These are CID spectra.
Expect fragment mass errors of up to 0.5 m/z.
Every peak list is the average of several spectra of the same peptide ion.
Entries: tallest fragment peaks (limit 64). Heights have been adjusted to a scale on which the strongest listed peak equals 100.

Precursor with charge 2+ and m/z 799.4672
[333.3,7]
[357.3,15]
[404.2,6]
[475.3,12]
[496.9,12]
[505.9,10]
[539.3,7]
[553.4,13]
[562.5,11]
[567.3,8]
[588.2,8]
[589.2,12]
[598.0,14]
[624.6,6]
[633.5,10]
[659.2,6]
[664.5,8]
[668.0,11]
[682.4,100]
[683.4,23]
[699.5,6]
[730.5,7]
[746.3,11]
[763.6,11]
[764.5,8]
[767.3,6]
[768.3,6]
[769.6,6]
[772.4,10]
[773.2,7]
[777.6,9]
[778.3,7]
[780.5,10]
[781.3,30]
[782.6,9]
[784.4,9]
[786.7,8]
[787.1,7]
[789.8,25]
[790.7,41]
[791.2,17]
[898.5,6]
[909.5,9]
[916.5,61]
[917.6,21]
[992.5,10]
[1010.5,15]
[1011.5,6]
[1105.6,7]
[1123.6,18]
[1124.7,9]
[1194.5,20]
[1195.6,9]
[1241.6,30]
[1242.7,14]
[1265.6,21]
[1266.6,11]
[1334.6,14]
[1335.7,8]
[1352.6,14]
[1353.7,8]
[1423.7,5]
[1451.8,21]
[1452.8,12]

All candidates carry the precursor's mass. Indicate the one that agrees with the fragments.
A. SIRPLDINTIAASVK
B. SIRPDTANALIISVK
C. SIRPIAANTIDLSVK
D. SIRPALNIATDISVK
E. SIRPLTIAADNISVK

SIRPLDINTIAASVK, candidate A.

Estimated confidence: secure
Peak annotations: 333.3 -> y3 | 357.3 -> b3 | 404.2 -> y4 | 475.3 -> y5 | 505.9 -> b9^2+ | 539.3 -> a5 | 562.5 -> b10^2+ | 567.3 -> b5 | 588.2 -> y6 | 598.0 -> b11^2+ | 633.5 -> b12^2+ | 664.5 -> b6-H2O | 682.4 -> b6 | 683.4 -> b6 M+1 | 699.5 -> y13^2+ | 767.3 -> a7 | 778.3 -> b7-NH3 | 790.7 -> parent-H2O^2+ | 898.5 -> y9-H2O | 909.5 -> b8 | 916.5 -> y9 | 917.6 -> y9 M+1 | 992.5 -> b9-H2O | 1010.5 -> b9 | 1011.5 -> b9 M+1 | 1105.6 -> b10-H2O | 1123.6 -> b10 | 1124.7 -> b10 M+1 | 1194.5 -> b11 | 1195.6 -> b11 M+1 | 1241.6 -> y12 | 1242.7 -> y12 M+1 | 1265.6 -> b12 | 1266.6 -> b12 M+1 | 1334.6 -> b13-H2O | 1352.6 -> b13 | 1353.7 -> b13 M+1 | 1423.7 -> a14 | 1451.8 -> b14 | 1452.8 -> b14 M+1